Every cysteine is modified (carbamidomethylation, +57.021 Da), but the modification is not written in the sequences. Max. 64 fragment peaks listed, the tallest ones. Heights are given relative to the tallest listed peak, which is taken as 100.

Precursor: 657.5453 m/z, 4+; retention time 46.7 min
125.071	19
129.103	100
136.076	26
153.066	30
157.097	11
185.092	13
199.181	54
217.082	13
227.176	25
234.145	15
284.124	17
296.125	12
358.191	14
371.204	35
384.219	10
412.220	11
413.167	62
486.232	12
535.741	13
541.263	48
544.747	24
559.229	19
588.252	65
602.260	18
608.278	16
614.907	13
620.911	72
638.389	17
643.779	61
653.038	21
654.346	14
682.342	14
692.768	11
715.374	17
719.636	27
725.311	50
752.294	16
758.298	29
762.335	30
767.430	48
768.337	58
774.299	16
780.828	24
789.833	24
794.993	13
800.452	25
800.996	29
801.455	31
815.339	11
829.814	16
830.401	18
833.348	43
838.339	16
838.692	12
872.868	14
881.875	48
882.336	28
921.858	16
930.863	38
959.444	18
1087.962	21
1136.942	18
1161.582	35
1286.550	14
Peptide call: LLKPGEEPSEYT(+79.97)DEEDTKDHSK
Match probability: 0.90
Modifications: phosphorylation on T12
Chemical formula: C108H168N27O47P
Calculated monoisotopic mass: 2626.1324 Da
Mass error: +7.5 ppm
Intensity explained: 68%
Source protein: Membrane-associated progesterone receptor component 2 (Pgrmc2, Q80UU9)
Species: Mus musculus
Observed mass: 2626.152 Da
Labelled peaks: 129.10 [y1-H2O]; 136.08 [immonium Y]; 157.10 [int(PS-CO)]; 185.09 [int(PS)]; 199.18 [a2]; 217.08 [int(SE)]; 227.18 [b2]; 234.15 [y2]; 284.12 [int(PGE)]; 358.19 [y6 2+]; 371.20 [y3]; 384.22 [b7 2+]; 412.22 [int(KPGE)]; 413.17 [int(PGEE)]; 486.23 [y4]; 535.74 [y9-H2O 2+]; 544.75 [y9 2+]; 602.26 [y10 2+]; 620.91 [y15 3+]; 638.39 [b6]; 643.78 [y11-H3PO4 2+]; 653.04 [precursor-H2O 4+]; 692.77 [y11 2+]; 715.37 [y6]; 725.31 [y12-H3PO4 2+]; 758.30 [y19 3+]; 767.43 [b7]; 774.30 [y12 2+]; 789.83 [y13-H3PO4 2+]; 801.00 [y20 3+]; 829.81 [y13-H2O 2+]; 830.40 [y7]; 833.35 [y14-H3PO4 2+]; 838.69 [y21 3+]; 881.88 [y15-H3PO4 2+]; 882.34 [y14 2+]; 921.86 [y15-H2O 2+]; 930.86 [y15 2+]; 959.44 [y8]; 1087.96 [y19-H3PO4 2+]; 1136.94 [y19 2+]; 1286.55 [y11-H3PO4]

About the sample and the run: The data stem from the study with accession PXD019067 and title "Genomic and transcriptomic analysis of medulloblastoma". The biological source of the sample is Mus musculus. The sample: material: cerebellar neural progenitor cells (primary culture); extract: phosphopeptides. Digested with trypsin. The experiment used LTQ Orbitrap Elite as its mass spectrometer.